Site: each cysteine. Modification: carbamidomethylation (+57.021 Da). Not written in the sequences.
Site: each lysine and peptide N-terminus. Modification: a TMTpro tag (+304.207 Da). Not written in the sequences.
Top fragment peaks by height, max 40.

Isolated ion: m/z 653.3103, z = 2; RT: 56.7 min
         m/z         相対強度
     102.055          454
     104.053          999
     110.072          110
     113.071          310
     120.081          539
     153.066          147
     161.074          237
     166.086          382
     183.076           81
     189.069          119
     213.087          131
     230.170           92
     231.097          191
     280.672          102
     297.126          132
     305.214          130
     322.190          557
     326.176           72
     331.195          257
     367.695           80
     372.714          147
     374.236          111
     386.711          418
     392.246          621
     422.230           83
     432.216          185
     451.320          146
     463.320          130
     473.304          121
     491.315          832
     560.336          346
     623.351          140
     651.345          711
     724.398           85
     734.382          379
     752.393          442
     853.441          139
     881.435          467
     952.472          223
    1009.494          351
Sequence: SVCTEAGMF
Posterior probability: 99%
Modifications: only the fixed ones
Chemical formula: C49[13C]7H89N11[15N]2O18S2
Calculated monoisotopic mass: 1304.6065 Da
Error: -0.4 ppm
Explained intensity: 71%
Bonds covered: 8 of 8
Protein's organism: Homo sapiens
Termini: one end was not made by the enzyme
Order taken from the database: none
Annotation: 104.053: M immonium, 491.315: b2, 651.345: b3, 392.246: b1, 120.081: F immonium, 881.435: b5, 102.055: E immonium, 752.393: b4, 166.086: y1, 734.382: b4-H2O, 1009.494: b7, 161.074: GM-CO internal, 952.472: b6, 231.097: TE internal, 623.351: a3, 853.441: a5, 297.126: y2, 213.087: TE-H2O internal, 463.320: a2, 305.214: whole tag, 473.304: b2-H2O, 189.069: GM internal, 724.398: a4

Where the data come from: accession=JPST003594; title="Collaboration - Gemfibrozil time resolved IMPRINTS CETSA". Material from Homo sapiens was analysed. PC3 cells treated with gemfibrozil or DMSO, heat-challenged at several temperatures, soluble proteins digested, TMT16 labelled and pooled per temperature, fractionated offline, analysed on a Q Exactive. For digestion, trypsin was used. Spectra from Q Exactive, fragmentation method HCD.